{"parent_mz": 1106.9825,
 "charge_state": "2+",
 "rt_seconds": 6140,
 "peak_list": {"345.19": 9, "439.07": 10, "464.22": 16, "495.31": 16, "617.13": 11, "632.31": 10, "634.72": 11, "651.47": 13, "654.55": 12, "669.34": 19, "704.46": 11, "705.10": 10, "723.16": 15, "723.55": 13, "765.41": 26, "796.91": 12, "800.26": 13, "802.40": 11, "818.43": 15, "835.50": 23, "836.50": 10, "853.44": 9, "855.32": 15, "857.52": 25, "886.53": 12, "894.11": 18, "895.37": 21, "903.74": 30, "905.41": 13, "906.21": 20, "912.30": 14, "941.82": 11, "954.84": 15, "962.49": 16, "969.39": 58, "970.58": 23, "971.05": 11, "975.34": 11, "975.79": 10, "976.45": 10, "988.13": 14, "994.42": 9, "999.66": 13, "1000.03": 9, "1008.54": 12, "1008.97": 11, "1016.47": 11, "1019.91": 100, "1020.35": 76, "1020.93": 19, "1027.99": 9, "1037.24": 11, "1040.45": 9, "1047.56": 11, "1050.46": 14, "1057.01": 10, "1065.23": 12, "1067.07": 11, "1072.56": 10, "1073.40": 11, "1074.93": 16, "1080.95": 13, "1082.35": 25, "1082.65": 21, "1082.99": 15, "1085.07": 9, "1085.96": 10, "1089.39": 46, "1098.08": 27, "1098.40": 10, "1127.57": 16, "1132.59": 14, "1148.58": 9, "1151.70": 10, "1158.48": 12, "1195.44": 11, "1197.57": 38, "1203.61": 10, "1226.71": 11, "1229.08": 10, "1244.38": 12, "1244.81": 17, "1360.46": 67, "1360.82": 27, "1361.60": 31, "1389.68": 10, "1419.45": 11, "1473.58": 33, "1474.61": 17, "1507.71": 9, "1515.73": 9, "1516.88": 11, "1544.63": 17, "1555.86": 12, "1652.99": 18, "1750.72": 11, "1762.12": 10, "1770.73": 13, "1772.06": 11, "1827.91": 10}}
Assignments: 464.22: y4, 765.41: y6, 912.30: y7, 969.39: y8, 1082.35: y9, 1197.57: y10, 1360.46: y11, 1473.58: y12, 1544.63: y13, 1770.73: y15, 1827.91: y16, 1019.91: y18²⁺, 669.34: b7, 853.44: b9, 1016.47: b10, 345.19: y3-H2O, 895.37: y7-NH3, 835.50: b9-H2O, 1098.08: precursor-H2O²⁺, 970.58: y8 isotope, 1474.61: y12 isotope
Sequence: SSPNGPEALYDLGM(ox)WDTESK
Reliability: 0.99
Elemental formula: C95H141N23O36S
Calculated mass: 2211.9630 Da
Intensity explained: 34%
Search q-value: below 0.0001
Protein match: phosphopyruvate hydratase (AB1Y20_018070, A0AB34JN10)
Location: 325-344
Neutral mass: 2211.950 Da
Residues the ladder does not order: P3-N4, P6-E7, W15-D16, T17-K20

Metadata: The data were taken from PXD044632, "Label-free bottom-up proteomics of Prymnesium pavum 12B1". Species of origin: Prymnesium parvum. Sample conditions: strain: 12B1; material: lyophilized cell pellet; extract: tryptic peptides (urea/SDS lysate). Proteolytic enzyme: trypsin. Fragmentation was carried out by CID, with Orbitrap Fusion as the instrument. Expect fragment mass errors of up to 0.5 m/z.